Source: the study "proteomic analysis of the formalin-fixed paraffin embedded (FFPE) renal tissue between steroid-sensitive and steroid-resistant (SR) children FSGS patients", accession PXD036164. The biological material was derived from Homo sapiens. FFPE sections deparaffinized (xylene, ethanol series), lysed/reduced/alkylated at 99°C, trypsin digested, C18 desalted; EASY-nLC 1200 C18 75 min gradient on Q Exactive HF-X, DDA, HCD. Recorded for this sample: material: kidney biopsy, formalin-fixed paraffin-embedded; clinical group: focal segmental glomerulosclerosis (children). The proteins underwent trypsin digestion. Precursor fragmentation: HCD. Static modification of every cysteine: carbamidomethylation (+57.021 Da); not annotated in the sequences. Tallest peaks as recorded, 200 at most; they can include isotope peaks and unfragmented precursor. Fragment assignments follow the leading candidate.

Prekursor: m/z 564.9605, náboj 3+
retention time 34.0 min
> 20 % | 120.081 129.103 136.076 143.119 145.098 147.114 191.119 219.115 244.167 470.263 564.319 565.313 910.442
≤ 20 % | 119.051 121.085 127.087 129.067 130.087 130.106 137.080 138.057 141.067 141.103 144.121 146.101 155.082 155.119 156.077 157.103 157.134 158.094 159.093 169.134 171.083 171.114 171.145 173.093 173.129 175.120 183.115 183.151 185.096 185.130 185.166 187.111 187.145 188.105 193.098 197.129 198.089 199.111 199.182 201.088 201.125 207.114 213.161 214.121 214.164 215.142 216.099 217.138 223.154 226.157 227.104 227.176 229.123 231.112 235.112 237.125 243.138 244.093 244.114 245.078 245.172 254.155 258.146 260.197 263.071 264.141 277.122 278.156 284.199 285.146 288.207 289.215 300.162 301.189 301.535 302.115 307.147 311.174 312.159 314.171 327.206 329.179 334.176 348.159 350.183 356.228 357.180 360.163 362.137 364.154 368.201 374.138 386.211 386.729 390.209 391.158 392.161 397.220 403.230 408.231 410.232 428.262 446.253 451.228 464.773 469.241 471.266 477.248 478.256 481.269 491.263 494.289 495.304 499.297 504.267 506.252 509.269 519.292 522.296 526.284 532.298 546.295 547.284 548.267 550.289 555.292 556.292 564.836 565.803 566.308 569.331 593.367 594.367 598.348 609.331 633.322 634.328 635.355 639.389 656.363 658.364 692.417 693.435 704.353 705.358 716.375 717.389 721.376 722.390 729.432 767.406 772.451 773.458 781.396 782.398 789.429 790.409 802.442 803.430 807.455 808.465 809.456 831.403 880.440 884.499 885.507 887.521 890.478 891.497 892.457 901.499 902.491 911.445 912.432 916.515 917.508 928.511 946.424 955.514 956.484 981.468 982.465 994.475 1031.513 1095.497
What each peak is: y1-H2O (129.103) | y1-NH3 (130.087) | y1-H2O M+1 (130.106) | imm Y (136.076) | imm Y M+1 (137.080) | a2 (143.119) | a2 M+1 (144.121) | y1 (147.114) | b2 (171.114) | y3(2+) (187.111) | y2-H2O (226.157) | y2 (244.167) | y2 M+1 (245.172) | b4-H2O (368.201) | b4 (386.211) | y4 (470.263) | y4 M+1 (471.266) | b5 (499.297) | y9(2+) (548.267) | y5 (569.331) | y6 (716.375) | y7 (831.403) | y8 (994.475) | y9-CH4SO (1031.513) | y9 (1095.497)
Candidate: GINTLVTYDM[Oxidation]VPEPK (99%)
PTMs: oxidation on M10
Molecular formula: C75H121N17O25S
Theoretical neutral mass: 1691.8440 Da
Protein match: Cytochrome c oxidase subunit 5A, mitochondrial (COX5A, P20674)
Residues: 73-87
Protein's organism: Homo sapiens
Precursor neutral mass: 1691.860 Da
Looks chimeric with: FAEFDQIMK/2 at m/z 564.78, with b2 (219.115) | y2 (278.156) | b3 (348.159) | y5 (634.328) | y6 (781.396) | y7 (910.442)